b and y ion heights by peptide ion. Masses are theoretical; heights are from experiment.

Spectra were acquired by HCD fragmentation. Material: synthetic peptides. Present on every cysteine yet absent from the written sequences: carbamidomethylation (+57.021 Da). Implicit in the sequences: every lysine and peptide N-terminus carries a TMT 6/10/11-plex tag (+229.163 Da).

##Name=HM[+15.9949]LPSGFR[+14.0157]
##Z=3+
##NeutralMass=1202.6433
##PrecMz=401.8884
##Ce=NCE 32
#mz Relative assignment
184.1182 190 b1^2+
189.1346 110 y1
257.6359 779 b2^2+
289.1583 200 y5^2+
314.1779 30 b3^2+
336.2030 10 y2
367.2291 999 b1
393.2245 120 y3
480.2565 410 y4
514.2645 360 b2
577.3093 809 y5
627.3486 50 b3
690.3933 30 y6

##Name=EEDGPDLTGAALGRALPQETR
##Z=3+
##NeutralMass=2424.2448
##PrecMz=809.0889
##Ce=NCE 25
#mz Relative assignment
175.1190 80 y1
276.1666 549 y2
359.2128 50 b1
488.2554 70 b2
603.2823 629 b3
630.3206 80 y5
660.3038 20 b4
743.4046 30 y6
777.4415 519 y15^2+
806.4124 40 b14^2+
814.4418 40 y7
841.9310 30 b15^2+
872.3835 220 b6
883.4814 30 y17^2+
898.4730 160 b16^2+
911.9921 999 y18^2+
969.5056 60 y19^2+
985.4676 20 b7
1034.0269 60 y20^2+
1075.5499 749 b19^2+
1126.0739 70 b20^2+

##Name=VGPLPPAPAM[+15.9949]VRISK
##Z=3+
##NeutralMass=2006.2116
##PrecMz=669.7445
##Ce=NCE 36
#mz Relative assignment
329.2386 688 b1
366.7501 33 y4^2+
376.2757 115 y1
386.2601 459 b2
416.2843 147 y5^2+
463.3078 213 y2
483.3128 65 b3
573.8469 49 y8^2+
576.3918 213 y3
596.3969 999 b4
609.3655 16 y9^2+
657.8919 115 y10^2+
693.4497 33 b5
706.4183 720 y11^2+
732.4929 16 y4
762.9603 16 y12^2+
811.4867 98 y13^2+
839.9974 262 y14^2+
861.5396 311 b7
1029.6294 49 b9
1146.6866 65 y8
1314.7765 65 y10
1411.8292 98 y11
1631.9504 33 b14

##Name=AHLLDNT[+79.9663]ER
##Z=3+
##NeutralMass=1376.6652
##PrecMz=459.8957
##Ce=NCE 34
#mz Relative assignment
175.1190 110 y1
219.6367 200 b2^2+
276.1788 150 b3^2+
301.2073 130 b1
304.1616 120 y2
332.7208 30 b4^2+
390.2343 100 b5^2+
438.2662 999 b2
447.2558 20 b6^2+
551.3503 210 b3
664.4344 20 b4
714.2454 50 y5
827.3295 30 y6

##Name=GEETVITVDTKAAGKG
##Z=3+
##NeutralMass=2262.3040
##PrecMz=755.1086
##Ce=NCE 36
#mz Relative assignment
287.1917 60 b1
416.2343 130 b2
433.2972 40 y2
490.3187 170 y3
495.3290 70 y6^2+
545.2769 160 b3
545.8528 999 y7^2+
561.3558 170 y4
603.3663 90 y8^2+
632.3929 200 y5
646.3245 210 b4
652.9006 60 y9^2+
703.4244 120 y10^2+
745.3929 340 b5
759.9664 110 y11^2+
809.5006 70 y12^2+
816.4664 100 b11^2+
851.9850 80 b12^2+
858.4770 180 b6
860.0245 60 y13^2+
887.5035 60 b13^2+
916.0143 20 b14^2+
924.5458 60 y14^2+
959.5247 80 b7
989.0671 10 y15^2+
1058.5931 30 b8
1090.6985 50 y7
1173.6200 200 b9
1205.7255 60 y8
1304.7938 20 y9
1405.8416 40 y10
1518.9255 30 y11

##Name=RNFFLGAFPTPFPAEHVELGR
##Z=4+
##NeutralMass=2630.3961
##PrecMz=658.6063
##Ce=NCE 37
#mz Relative assignment
175.1190 260 y1
232.1404 50 y2
250.6608 10 b2^2+
324.1950 20 b3^2+
345.2245 150 y3
355.7008 140 y6^2+
386.2713 30 b1
397.7292 50 b4^2+
420.2221 30 y7^2+
454.2712 60 b5^2+
455.7407 50 y8^2+
474.2671 240 y4
482.7820 350 b6^2+
500.3142 10 b2
518.3005 849 b7^2+
573.3355 300 y5
591.8347 999 b8^2+
626.3276 30 y11^2+
640.3611 190 b9^2+
647.3827 30 b3
690.8849 390 b10^2+
710.3944 410 y6
739.4113 30 b11^2+
794.4510 50 b4
812.9455 70 b12^2+
839.4370 170 y7
896.9905 20 b14^2+
907.5352 60 b5
910.4741 210 y8
964.5566 100 b6
1007.5269 699 y9
1035.5938 230 b7
1182.6621 220 b8
1251.6481 120 y11
1380.7626 40 b10

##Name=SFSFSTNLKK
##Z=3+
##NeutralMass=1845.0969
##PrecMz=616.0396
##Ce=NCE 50
#mz Relative assignment
317.2022 999 b1
367.2704 20 y2^2+
376.2757 689 y1
423.8125 30 y3^2+
464.2707 539 b2
551.3027 759 b3
648.4080 10 y7^2+
698.3711 290 b4
733.5336 80 y2
785.4031 210 b5
846.6177 20 y3
886.4508 80 b6
960.6606 20 y4
1000.4937 160 b7
1061.7083 10 y5
1113.5778 30 b8
1148.7404 10 y6

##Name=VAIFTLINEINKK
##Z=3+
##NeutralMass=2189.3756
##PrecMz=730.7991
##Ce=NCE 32
#mz Relative assignment
329.2386 839 b1
367.2704 130 y2^2+
376.2757 390 y1
400.2757 579 b2
424.2919 250 y3^2+
480.8340 739 y4^2+
513.3598 559 b3
545.3552 250 y5^2+
602.3767 480 y6^2+
658.9188 390 y7^2+
660.4282 330 b4
715.4608 300 y8^2+
733.5336 120 y2
761.4759 410 b5
765.9846 440 y9^2+
839.5188 819 y10^2+
847.5765 460 y3
874.5599 420 b6
896.0609 420 y11^2+
908.0609 250 b12^2+
931.5794 999 y12^2+
960.6606 190 y4
987.6440 230 b7
1089.7032 110 y5
1101.6869 70 b8
1203.7461 260 y6
1230.7295 130 b9
1316.8302 90 y7
1343.8136 50 b10
1429.9143 30 y8

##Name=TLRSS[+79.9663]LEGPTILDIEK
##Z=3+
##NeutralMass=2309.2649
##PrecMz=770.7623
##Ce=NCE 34
#mz Relative assignment
300.7052 90 b3^2+
376.2757 819 y1
427.7204 100 b5^2+
505.3183 659 y2
548.7837 490 b7^2+
577.2944 250 b8^2+
618.4024 789 y3
733.4293 999 y4
789.4287 100 b12^2+
846.5134 739 y5
846.9422 240 b13^2+
959.5975 110 y6
1157.6979 200 y8
1214.7194 320 y9

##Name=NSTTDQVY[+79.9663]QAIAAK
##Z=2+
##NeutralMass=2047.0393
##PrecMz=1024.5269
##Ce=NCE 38
#mz Relative assignment
344.2131 480 b1
376.2757 879 y1
431.2452 280 b2
447.3128 679 y2
518.3500 959 y3
532.2928 230 b3
631.4340 310 y4
633.3405 120 b4
702.4711 290 y5
748.3675 999 b5
830.5297 140 y6
876.4260 519 b6
1073.5593 180 y7
1172.6278 80 y8
1218.5242 110 b8
1346.5826 100 b9
1415.7133 40 y10
1417.6198 120 b10
1516.7610 30 y11
1530.7039 70 b11
1601.7410 40 b12

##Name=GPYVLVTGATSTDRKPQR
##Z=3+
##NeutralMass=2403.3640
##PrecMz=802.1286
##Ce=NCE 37
#mz Relative assignment
175.1190 500 y1
287.1917 500 b1
379.2477 111 y4^2+
400.2303 278 y3
457.2983 999 y5^2+
547.3077 278 b3
646.3762 555 b4
723.4047 55 y11^2+
757.4882 222 y4
759.4603 444 b5
773.9286 55 y12^2+
823.4628 111 y13^2+
824.4488 111 b14^2+
858.5287 222 b6
880.0048 166 y14^2+
913.5893 166 y5
929.5390 111 y15^2+
959.5764 111 b7
1016.5978 111 b8
1051.6041 111 b16^2+
1059.5970 222 y17^2+
1087.6349 111 b9
1115.6334 555 b17^2+
1491.7892 166 b13

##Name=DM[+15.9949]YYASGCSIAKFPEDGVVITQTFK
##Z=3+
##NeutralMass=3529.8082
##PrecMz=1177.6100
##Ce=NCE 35
#mz Relative assignment
345.1971 895 b1
376.2757 939 y1
492.2325 179 b2
523.3442 581 y2
533.3289 60 y7^2+
624.3918 686 y3
655.2959 119 b3
752.4504 388 y4
818.3592 179 b4
853.4981 999 y5
889.3963 149 b5
911.4494 879 b12^2+
966.5822 537 y6
976.4283 104 b6
984.9836 522 b13^2+
1034.0981 209 y14^2+
1065.6505 358 y7
1069.6167 209 y15^2+
1098.0312 75 b15^2+
1155.5448 343 b16^2+
1164.7190 89 y8
1169.6748 149 y17^2+
1221.7405 954 y9
1233.5897 164 b18^2+
1278.2008 149 y19^2+
1280.5125 75 b9
1283.1239 119 b19^2+
1321.7168 134 y20^2+
1336.7673 134 y10
1357.2354 89 y21^2+
1438.7671 104 y22^2+
1562.8628 745 y12
1709.9312 179 y13

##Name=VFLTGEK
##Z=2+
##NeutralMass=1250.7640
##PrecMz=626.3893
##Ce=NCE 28
#mz Relative assignment
329.2386 999 b1
376.2757 330 y1
476.3070 340 b2
505.3183 70 y2
562.3398 310 y3
589.3911 390 b3
663.3875 460 y4
690.4388 200 b4
747.4603 40 b5
776.4716 210 y5
876.5028 130 b6
923.5400 539 y6

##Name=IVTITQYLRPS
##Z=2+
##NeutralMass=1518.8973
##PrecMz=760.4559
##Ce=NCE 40
#mz Relative assignment
203.1026 450 y2
343.2543 999 b1
359.2037 100 y3
442.3227 470 b2
472.2878 60 y4
543.3704 460 b3
635.3511 70 y5
656.4544 310 b4
659.4082 200 b9^2+
707.9346 30 b10^2+
757.5021 200 b5
763.4097 60 y6
864.4574 120 y7
885.5607 220 b6
977.5414 80 y8
1048.6240 90 b7
1078.5891 210 y9
1161.7081 50 b8
1177.6576 330 y10